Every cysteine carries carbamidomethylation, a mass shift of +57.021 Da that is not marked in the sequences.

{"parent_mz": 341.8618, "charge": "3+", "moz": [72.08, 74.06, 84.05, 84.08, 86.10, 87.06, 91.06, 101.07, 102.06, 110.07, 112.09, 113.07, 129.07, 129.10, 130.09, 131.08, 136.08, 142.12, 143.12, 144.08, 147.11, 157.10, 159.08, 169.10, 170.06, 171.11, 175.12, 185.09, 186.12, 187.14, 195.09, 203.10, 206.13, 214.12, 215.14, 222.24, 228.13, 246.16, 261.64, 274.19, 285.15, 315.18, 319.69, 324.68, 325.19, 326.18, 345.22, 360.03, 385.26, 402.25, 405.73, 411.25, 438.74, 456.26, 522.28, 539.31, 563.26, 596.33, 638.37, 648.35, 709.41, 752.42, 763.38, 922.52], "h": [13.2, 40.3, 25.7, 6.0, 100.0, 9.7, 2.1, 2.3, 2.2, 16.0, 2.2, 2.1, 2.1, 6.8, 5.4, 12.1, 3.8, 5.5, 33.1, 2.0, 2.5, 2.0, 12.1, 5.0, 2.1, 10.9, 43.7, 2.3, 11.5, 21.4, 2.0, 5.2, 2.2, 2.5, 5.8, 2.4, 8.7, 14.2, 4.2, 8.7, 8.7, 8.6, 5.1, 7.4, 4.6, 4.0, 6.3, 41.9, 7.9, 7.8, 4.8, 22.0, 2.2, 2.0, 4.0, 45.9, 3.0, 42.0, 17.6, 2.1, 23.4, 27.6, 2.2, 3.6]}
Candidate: SPRPSLNPR
Reliability: moderate, 75%
Also possible: nothing close
Annotated peaks: [(175.12, "y1 +R"), (185.09, "b2 +SP"), (638.37, "b6"), (319.69, "b6^2+"), (752.42, "b7 +N"), (285.15, "y5-NH3^2+"), (411.25, "y7-H2O^2+"), (157.10, "a2"), (325.19, "int LNP"), (86.10, "immonium L/I"), (87.06, "immonium N"), (112.09, "immonium R-NH3")]

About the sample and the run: Source species: Sordaria macrospora. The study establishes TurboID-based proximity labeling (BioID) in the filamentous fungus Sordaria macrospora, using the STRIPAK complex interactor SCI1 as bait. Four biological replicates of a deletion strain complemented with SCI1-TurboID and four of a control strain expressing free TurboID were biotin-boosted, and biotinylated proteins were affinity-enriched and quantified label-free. Experimental condition: material: mycelium; medium: Sordaria Westergaard's medium with 50 nM biotin and 40 mg/L arginine; time: 4 days growth; treatment: biotin boost 10 µM, 30 min; extract: biotin affinity purification (Strep-Tactin). For digestion, trypsin was used. Which instrument? Q Exactive HF. Multiply charged fragments may be listed at their singly charged m/z, since the data were charge-deconvoluted.